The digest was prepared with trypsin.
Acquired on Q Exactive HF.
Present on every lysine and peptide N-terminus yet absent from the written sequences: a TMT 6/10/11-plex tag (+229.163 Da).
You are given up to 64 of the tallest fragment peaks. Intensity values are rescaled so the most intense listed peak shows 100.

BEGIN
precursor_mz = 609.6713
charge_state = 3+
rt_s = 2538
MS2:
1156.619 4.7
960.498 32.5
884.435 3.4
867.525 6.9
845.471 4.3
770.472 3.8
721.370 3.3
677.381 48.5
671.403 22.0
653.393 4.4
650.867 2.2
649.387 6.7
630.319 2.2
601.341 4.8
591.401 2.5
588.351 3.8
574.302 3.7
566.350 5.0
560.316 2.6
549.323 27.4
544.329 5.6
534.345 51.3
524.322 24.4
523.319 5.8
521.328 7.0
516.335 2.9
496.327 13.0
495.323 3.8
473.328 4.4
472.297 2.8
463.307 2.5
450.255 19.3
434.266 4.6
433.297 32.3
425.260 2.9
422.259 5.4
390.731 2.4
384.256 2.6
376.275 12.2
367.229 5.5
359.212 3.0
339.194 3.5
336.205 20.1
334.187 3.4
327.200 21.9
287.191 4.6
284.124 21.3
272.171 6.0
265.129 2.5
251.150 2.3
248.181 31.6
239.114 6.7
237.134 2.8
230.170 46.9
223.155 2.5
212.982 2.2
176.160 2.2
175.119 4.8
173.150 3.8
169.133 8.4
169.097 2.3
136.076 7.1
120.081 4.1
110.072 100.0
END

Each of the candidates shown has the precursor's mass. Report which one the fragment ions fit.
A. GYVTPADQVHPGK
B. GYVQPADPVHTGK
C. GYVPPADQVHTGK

B
Per candidate, the matched b and y ions number 5 for A, 15 for B and 10 for C.

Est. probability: 0.99
Identified fragments: 376.275: y1; 433.297: y2; 534.345: y3; 671.403: y4; 336.205: y4++; 770.472: y5; 867.525: y6; 434.266: y6++; 287.191: b1; 450.255: b2; 549.323: b3; 677.381: b4; 845.471: b6; 960.498: b7; 1156.619: b9; 516.335: y3-H2O; 653.393: y4-H2O; 327.200: y4-H2O++; 425.260: y6-H2O++; 422.259: a2; 521.328: a3; 649.387: a4; 169.097: internal-PA; 237.134: internal-VH; 239.114: internal-HT; 284.124: internal-PAD; 334.187: internal-PVH; 110.072: H immonium; 136.076: Y immonium; 230.170: cleaved tag